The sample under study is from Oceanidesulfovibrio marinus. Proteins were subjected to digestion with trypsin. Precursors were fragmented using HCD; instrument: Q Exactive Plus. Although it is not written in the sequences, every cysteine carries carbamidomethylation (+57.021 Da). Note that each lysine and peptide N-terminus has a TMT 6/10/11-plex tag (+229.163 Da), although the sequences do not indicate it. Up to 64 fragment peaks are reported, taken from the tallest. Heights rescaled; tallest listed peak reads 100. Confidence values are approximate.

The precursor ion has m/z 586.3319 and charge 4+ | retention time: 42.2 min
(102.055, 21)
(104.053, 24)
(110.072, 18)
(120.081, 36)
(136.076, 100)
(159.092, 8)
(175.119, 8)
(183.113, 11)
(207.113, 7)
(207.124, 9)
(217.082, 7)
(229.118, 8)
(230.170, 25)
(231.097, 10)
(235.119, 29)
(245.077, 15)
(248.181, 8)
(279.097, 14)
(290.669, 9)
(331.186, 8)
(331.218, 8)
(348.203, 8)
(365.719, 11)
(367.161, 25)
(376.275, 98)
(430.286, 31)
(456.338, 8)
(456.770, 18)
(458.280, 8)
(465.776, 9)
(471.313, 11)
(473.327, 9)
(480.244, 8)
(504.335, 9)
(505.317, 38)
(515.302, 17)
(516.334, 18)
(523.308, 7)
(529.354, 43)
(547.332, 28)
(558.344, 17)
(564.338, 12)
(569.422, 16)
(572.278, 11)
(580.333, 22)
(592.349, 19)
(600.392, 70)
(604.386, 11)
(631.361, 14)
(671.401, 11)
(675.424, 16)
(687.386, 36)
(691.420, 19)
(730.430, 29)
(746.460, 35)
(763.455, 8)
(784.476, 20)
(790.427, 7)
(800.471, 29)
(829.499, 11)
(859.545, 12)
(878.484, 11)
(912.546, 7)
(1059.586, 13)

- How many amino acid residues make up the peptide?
  Residue count: 17.

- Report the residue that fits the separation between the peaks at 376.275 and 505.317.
  Here the gap is 129.042, a match for glutamate (E) with its residue mass of 129.043.

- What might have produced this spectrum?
  TVVAYDELEPHIAAVEK (confidence 99%)

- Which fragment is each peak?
  y1 +K = 376.275, y2 +E = 505.317, y3 +V = 604.386, y4 +A = 675.424, y5 +A = 746.460, y6 +I = 859.545, y8++ +PH = 547.332, y12++ = 790.427, b1 +T = 331.218, b2 +V = 430.286, b3 +V = 529.354, b4 +A = 600.392, b5 +Y = 763.455, b6 +D = 878.484, int. PH-CO = 207.124, int. DE-CO = 217.082, int. VE = 229.118, int. PH = 235.119, int. DE = 245.077, int. YD = 279.097, int. PHI = 348.203, imm(E) = 102.055, imm(H) = 110.072, imm(Y) = 136.076, tag ion = 230.170

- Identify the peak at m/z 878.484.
  For m/z 878.484, the assignment is b6: the first 6 residues (TVVAYD), charge 1+.

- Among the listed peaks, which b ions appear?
  b1, b2, b3, b4, b5 and b6.